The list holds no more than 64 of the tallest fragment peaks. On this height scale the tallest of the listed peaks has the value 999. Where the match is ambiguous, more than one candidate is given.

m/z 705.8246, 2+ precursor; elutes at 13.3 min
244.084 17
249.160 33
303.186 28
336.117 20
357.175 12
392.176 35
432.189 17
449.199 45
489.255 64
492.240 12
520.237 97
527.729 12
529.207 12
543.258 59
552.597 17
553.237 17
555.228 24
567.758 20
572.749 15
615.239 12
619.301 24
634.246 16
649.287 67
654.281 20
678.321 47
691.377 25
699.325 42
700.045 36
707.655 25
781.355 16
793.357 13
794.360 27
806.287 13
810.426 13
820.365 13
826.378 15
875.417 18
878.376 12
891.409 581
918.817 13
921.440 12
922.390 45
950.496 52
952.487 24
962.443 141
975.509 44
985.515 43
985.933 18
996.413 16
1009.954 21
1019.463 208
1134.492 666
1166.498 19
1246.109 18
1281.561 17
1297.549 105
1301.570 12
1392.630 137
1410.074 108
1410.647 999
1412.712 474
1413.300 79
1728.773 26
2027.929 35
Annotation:
ion	m/z
y4	489.255
y7 +WSE	891.409
y8 +A	962.443
y9 +G	1019.463
y10 +D	1134.492
y10 2+	567.758
y11 +Y	1297.549
y11 2+	649.287
b3 +LYD	392.176
b4 +G	449.199
b5 +A	520.237
b7 +WS	793.357
b8 +E	922.390
a2	249.160
a5	492.240
int YDG	336.117
What it could be:
  LYDGAWSEWGAR 0.99
Modified residues: none
Formula: C65H87N17O19
Precursor mass error: -1.3 ppm
Matched intensity: 44%
Bonds covered: 7 of 11
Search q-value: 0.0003
Taxon: Escherichia coli
Measured neutral mass: 1409.635 Da

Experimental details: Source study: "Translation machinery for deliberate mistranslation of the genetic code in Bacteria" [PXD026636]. organism=Escherichia coli. Proteolytic enzyme: trypsin. Mass spectrometer: timsTOF Pro.